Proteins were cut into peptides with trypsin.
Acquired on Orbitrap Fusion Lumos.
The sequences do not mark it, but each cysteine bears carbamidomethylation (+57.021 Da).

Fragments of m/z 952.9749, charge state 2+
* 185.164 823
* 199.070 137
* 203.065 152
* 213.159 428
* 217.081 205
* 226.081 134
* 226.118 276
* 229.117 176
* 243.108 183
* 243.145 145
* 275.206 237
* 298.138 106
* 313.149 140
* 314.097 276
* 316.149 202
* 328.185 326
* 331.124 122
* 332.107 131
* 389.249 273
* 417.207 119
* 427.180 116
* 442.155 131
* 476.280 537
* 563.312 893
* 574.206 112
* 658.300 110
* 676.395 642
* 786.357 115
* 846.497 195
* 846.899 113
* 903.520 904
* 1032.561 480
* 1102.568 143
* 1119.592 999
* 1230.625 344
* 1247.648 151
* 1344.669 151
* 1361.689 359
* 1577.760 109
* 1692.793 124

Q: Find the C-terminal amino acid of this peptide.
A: The residue is lysine (K).

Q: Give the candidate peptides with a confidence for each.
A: VLDSENQSEGGILSSNKK (prob. 0.99)

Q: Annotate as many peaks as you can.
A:
* 275.206 = y2
* 389.249 = y3
* 476.280 = y4
* 563.312 = y5
* 676.395 = y6
* 846.497 = y8
* 903.520 = y9
* 1032.561 = y10
* 1119.592 = y11
* 1247.648 = y12
* 1361.689 = y13
* 1577.760 = y15
* 1692.793 = y16
* 846.899 = y16²⁺
* 213.159 = b2
* 328.185 = b3
* 658.300 = b6
* 786.357 = b7
* 1102.568 = y11-NH3
* 1230.625 = y12-NH3
* 1344.669 = y13-NH3
* 185.164 = a2
* 199.070 = internal-SE-H2O
* 203.065 = internal-DS
* 217.081 = internal-SE
* 229.117 = internal-LD
* 243.108 = internal-NQ
* 243.145 = internal-NK
* 298.138 = internal-LDS-H2O
* 314.097 = internal-DSE-H2O
* 316.149 = internal-LDS
* 331.124 = internal-SEN
* 332.107 = internal-DSE
* 417.207 = internal-SSNK

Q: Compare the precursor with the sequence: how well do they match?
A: Theoretical m/z 952.9816; mass error -7.1 ppm.

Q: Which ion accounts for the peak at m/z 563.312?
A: The peak at m/z 563.312 is the ion y5, which here means the last 5 residues (SSNKK), charge 1+.